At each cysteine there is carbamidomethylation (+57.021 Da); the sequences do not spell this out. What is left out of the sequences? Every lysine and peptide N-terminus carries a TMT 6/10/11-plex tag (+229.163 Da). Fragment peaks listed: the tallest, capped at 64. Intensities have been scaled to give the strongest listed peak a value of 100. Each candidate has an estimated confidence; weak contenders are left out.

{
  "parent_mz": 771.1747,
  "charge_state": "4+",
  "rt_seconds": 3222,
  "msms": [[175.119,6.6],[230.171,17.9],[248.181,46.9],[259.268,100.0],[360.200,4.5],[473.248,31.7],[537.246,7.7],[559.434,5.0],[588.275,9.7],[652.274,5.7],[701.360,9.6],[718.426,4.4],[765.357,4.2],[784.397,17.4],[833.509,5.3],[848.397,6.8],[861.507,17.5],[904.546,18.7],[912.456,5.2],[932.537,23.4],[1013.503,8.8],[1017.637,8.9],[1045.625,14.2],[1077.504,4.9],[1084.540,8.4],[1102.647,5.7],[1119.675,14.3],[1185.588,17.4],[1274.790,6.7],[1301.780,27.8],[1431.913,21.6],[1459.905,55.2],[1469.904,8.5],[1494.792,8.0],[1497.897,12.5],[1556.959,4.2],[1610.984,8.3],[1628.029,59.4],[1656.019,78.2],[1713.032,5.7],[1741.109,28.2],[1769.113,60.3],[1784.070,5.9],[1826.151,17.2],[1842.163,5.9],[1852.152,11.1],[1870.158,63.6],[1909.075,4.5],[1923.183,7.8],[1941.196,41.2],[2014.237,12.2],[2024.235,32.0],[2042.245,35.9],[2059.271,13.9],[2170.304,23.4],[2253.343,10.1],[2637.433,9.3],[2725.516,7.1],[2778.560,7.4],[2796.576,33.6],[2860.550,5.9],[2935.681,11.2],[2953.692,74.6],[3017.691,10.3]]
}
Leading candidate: KCNALGKPVITATQM[+15.9949]LDSM[+15.9949]QR (confidence 99%)
PTMs: oxidation on M15 and oxidation on M19
Chemical formula: C122[13C]12H232N33[15N]3O39S3
Error: -1.8 ppm
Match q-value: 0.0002
Protein: Pyruvate kinase (pyk, P80885)
Species: Bacillus subtilis
Observed mass: 3080.670 Da
Residues the ladder does not order: K1-N3, S18-Q20
Fragment annotation: y1+ 175.119 | tag ion 230.171 | y4-CH4SO+ 473.248 | y4+ 537.246 | a1+ 559.434 | y5-CH4SO+ 588.275 | y5+ 652.274 | y6-CH4SO+ 701.360 | y6+ 765.357 | a3+ 833.509 | y7-CH4SO+ 848.397 | b3+ 861.507 | a4+ 904.546 | b4+ 932.537 | a5+ 1017.637 | b5+ 1045.625 | y9-CH4SO+ 1077.504 | b6+ 1102.647 | a7+ 1431.913 | b7+ 1459.905 | b8+ 1556.959 | a9+ 1628.029 | b9+ 1656.019 | a10+ 1741.109 | b10+ 1769.113 | a11+ 1842.163 | b11-H2O+ 1852.152 | b11+ 1870.158 | b12-H2O+ 1923.183 | b12+ 1941.196 | a13+ 2014.237 | b13-H2O+ 2024.235 | b13+ 2042.245 | b14+ 2170.304 | b15-CH4SO+ 2253.343

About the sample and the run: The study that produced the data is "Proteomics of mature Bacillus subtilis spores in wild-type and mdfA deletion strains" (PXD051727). Sample origin: Bacillus subtilis PY79. Conditions of this sample: strain: PY79; material: mature spores; extract: high pH reversed-phase peptide fraction; fraction: 8. enzyme=trypsin. Instrument = Orbitrap Fusion.